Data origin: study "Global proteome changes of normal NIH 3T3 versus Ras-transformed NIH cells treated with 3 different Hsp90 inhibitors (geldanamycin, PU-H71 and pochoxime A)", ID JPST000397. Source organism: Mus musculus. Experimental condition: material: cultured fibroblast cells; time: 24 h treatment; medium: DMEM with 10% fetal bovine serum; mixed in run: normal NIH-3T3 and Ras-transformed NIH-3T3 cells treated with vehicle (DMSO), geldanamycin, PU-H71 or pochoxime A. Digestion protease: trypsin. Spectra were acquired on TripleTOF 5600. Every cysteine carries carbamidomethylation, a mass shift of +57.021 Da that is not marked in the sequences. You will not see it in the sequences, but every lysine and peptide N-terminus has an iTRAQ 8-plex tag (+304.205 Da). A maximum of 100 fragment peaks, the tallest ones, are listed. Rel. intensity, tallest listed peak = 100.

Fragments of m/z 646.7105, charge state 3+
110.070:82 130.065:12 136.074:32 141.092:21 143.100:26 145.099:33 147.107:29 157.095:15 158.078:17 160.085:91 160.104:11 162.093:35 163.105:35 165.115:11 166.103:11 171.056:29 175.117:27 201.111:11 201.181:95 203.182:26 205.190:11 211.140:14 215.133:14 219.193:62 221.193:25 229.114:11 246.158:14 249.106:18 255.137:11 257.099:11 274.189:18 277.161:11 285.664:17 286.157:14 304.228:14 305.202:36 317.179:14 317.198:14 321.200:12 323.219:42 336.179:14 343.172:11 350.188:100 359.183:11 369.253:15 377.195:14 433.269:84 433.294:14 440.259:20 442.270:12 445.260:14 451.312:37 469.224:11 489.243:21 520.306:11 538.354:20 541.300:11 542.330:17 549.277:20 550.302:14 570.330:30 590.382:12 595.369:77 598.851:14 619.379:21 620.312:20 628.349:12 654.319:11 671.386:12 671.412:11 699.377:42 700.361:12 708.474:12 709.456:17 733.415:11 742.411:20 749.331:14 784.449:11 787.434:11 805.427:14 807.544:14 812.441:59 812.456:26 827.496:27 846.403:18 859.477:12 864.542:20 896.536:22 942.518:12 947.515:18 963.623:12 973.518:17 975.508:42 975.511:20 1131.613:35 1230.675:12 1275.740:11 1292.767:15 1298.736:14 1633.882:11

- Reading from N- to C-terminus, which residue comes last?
  Lysine [K].

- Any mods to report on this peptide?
  No, there is none to report.

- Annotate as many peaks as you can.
  451.312 is y1 | 538.354 is y2 | 595.369 is y3 | 864.542 is y6 | 963.623 is y7 | 433.269 is b1 | 570.330 is b2 | 285.664 is b2++ | 699.377 is b3 | 350.188 is b3++ | 812.456 is b4 | 975.511 is b5 | 1131.613 is b7 | 1230.675 is b8 | 542.330 is a2 | 671.386 is a3 | 110.070 is Imm-H | 136.074 is Imm-Y

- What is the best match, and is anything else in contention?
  {"QHELYVGVLGSK": "99%"}